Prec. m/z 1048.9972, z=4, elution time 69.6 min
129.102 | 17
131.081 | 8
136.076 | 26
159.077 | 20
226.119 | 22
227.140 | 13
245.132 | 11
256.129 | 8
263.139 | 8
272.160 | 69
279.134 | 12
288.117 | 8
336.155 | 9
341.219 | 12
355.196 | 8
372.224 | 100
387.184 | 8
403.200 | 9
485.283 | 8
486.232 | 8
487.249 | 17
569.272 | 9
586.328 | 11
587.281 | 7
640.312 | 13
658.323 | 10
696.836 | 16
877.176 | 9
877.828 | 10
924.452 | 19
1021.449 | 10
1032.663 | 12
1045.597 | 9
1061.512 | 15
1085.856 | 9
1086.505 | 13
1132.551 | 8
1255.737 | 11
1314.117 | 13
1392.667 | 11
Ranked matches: {"SALMTTAYVLDNTNAPLHDAADNSLSNPYAHGSGHVDPQK": "90%"}
Theoretical neutral mass: 4191.9556 Da; Cleavages seen: 10 of 39; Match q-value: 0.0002
What each peak is:
ion	m/z
y1-H2O	129.102
a2	131.081
immonium Y	136.076
b2	159.077
PQ internal	226.119
LM internal	245.132
YV internal	263.139
b3	272.160
TAY internal	336.155
y3-NH3	355.196
y3	372.224
b4	403.200
y4	487.249
b6-H2O	587.281
b7-H2O	658.323
y13++	696.836
y9	924.452
y10	1061.512
y11	1132.551
y25++	1314.117
y13	1392.667

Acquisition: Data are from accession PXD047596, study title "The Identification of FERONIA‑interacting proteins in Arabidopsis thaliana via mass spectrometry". The sample was obtained from Arabidopsis thaliana. Cleavage enzyme: trypsin. Precursors were fragmented using HCD; instrument: Q Exactive HF-X.